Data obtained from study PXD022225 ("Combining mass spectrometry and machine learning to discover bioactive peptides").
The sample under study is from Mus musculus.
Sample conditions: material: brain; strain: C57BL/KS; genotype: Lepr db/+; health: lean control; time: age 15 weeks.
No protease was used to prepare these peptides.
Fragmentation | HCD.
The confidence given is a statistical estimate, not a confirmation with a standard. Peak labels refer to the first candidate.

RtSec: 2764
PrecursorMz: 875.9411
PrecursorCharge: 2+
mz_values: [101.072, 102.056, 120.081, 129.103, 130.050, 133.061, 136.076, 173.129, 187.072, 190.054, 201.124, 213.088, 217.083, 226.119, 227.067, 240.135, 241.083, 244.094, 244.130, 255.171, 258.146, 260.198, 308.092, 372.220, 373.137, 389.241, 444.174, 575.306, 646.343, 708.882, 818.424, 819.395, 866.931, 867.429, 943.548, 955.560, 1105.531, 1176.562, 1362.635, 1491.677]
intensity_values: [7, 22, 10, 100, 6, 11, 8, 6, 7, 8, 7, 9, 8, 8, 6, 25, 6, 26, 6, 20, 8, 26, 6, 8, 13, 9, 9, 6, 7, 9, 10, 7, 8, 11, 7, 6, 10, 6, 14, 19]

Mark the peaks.
y2 = 260.20; y3 = 389.24; y5 = 575.31; y6 = 646.34; y14²⁺ = 818.42; b2 = 244.09; b3 = 373.14; b4 = 444.17; b9 = 1105.53; b10 = 1176.56; b12 = 1362.64; b13 = 1491.68; b2-NH3 = 227.07; precursor-H2O²⁺ = 866.93; precursor-NH3²⁺ = 867.43; imm(Q) = 101.07; imm(E) = 102.06; imm(Y) = 136.08

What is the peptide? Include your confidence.
1. DQEAYTRIQAGEEKL (prob. 0.99)

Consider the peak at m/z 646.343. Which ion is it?
That peak, m/z 646.343, is y6: the last 6 residues (AGEEKL), charge 1+.

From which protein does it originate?
Long-chain fatty acid transport protein 4 (Slc27a4, Q91VE0), residues 629 to 643.

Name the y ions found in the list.
y2, y3, y5, y6 and y14.